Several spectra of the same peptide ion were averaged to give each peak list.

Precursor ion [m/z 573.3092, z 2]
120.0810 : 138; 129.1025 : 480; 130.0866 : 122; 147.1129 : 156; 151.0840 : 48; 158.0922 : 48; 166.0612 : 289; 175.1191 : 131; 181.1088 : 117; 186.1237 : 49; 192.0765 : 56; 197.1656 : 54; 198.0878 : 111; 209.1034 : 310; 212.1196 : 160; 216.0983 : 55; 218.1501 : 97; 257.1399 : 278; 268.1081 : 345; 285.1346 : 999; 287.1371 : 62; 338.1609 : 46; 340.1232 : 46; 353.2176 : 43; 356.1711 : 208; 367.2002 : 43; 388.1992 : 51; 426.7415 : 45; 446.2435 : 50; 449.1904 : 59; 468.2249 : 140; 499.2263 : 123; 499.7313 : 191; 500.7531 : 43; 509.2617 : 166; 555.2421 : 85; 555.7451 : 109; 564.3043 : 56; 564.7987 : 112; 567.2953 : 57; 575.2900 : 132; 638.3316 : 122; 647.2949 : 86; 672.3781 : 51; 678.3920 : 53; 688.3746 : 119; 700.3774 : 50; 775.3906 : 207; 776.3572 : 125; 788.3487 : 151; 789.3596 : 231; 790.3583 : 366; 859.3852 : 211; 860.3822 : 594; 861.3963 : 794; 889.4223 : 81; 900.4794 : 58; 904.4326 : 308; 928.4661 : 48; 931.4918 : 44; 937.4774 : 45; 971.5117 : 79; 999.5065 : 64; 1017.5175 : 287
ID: KLEHAVPMAK, carrying a sodium ion in place of a proton (+21.982 Da) at an undetermined site
How sure: 0.99
Protein: KHG/KDPG aldolase (eda, P0A955)
Matched peaks: {"y1-18": 151.0840, "b3-18": 353.2176, "y7^2": 388.1992, "y4": 468.2249, "y9-17^2": 500.7531, "y9^2": 509.2617, "prec-18^2": 564.3043, "prec-17^2": 564.7987, "y5": 567.2953, "y6": 638.3316, "b6": 678.3920, "y7": 775.3906, "y8": 904.4326, "y9-18": 999.5065, "y9": 1017.5175}

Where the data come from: The sample material stems from Escherichia coli. Fragmentation | HCD.